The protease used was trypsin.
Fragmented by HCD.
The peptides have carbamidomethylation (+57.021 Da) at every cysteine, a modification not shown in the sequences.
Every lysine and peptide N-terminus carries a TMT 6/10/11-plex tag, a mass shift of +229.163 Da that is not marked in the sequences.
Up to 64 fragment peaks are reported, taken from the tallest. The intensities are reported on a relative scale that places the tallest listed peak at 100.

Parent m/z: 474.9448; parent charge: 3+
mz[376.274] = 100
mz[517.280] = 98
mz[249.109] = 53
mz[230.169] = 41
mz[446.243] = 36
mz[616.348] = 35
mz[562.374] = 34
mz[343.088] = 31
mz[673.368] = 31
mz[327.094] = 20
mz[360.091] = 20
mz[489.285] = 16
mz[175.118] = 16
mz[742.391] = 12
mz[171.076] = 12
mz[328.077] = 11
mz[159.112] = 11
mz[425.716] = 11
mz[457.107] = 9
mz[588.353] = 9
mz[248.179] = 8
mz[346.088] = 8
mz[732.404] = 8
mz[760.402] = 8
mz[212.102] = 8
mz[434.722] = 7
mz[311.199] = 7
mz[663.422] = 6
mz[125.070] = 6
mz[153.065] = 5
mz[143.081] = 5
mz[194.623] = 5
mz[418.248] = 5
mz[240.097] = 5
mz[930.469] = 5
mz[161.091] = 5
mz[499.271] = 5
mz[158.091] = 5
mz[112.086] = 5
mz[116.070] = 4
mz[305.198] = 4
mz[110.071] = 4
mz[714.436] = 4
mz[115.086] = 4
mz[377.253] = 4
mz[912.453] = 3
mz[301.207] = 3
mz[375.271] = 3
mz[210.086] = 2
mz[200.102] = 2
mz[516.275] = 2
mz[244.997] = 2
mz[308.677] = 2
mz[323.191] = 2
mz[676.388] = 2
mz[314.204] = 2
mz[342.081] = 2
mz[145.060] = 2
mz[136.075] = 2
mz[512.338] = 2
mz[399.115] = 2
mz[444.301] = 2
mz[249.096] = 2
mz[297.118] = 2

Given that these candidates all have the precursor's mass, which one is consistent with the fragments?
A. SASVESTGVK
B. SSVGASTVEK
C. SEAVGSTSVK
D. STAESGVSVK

Final answer: C, SEAVGSTSVK.

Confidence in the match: 99%
Ion assignments: 145.060: int. GS; 230.169: intact tag; 376.274: y1+; 418.248: a2+; 446.243: b2+; 489.285: a3+; 499.271: b3-H2O+; 517.280: b3+; 562.374: y3+; 588.353: a4+; 616.348: b4+; 663.422: y4+; 673.368: b5+; 732.404: a6+; 742.391: b6-H2O+; 760.402: b6+; 930.469: b8-H2O+